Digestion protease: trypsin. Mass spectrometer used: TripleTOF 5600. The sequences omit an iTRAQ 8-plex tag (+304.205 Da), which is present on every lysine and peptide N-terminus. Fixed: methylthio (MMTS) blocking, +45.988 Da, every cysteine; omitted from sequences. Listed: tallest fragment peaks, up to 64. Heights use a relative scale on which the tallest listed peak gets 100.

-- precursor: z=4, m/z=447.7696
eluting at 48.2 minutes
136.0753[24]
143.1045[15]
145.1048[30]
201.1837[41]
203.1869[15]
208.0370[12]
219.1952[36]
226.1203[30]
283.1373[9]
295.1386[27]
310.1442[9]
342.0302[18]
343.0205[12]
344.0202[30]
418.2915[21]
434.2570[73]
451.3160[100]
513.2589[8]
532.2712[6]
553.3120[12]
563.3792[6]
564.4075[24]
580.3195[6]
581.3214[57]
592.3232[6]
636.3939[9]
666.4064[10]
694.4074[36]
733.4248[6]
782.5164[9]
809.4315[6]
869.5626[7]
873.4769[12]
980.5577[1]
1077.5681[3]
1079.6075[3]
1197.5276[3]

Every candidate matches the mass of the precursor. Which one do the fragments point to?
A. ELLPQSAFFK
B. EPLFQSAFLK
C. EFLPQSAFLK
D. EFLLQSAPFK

It is C, EFLPQSAFLK. Matched b and y ion counts: 2 for A, 5 for B, 7 for C and 4 for D.

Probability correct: 99%
Annotated peaks: 451.32 is y1 +K, 564.41 is y2 +L, 782.52 is y4 +AF, 434.26 is b1 +E, 581.32 is b2 +F, 694.41 is b3 +L, 1077.57 is b7, 980.56 is y6-NH3, 666.41 is a3, 226.12 is internal PQ